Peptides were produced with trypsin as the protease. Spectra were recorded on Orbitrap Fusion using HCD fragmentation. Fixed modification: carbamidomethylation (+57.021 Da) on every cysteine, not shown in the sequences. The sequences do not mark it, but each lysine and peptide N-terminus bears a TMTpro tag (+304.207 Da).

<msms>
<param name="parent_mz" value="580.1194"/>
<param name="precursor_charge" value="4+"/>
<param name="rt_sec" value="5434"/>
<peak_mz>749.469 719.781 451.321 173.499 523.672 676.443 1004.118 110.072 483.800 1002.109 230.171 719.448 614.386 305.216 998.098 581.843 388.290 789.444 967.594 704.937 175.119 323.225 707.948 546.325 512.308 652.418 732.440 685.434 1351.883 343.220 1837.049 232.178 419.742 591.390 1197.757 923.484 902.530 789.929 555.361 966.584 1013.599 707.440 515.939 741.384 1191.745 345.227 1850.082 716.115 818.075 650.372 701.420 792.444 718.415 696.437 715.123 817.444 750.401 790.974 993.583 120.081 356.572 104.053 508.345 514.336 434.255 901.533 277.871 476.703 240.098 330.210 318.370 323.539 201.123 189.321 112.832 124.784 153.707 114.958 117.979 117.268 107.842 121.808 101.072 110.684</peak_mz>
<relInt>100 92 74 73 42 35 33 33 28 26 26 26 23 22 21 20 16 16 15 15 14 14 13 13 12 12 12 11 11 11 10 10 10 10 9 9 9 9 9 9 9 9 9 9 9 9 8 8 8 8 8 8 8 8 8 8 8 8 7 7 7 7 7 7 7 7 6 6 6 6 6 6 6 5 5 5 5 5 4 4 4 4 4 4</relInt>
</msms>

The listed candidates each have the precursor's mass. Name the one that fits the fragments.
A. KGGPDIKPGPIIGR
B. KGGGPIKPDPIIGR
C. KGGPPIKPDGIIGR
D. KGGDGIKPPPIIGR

Select D (KGGDGIKPPPIIGR). Tally of matched b and y ions: 6 for A, 5 for B, 5 for C and 14 for D.

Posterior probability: 99%
Interpreted peaks: 175.119 (y1), 305.216 (intact tag), 345.227 (y3), 483.800 (b4^2+), 512.308 (b5^2+), 523.672 (b7^3+), 555.361 (y5), 591.390 (y8^2+), 652.418 (y6), 676.443 (y10^2+), 715.123 (b13^3+), 732.440 (y7-NH3), 749.469 (y7), 790.974 (y13^2+), 966.584 (b4), 1351.883 (y10)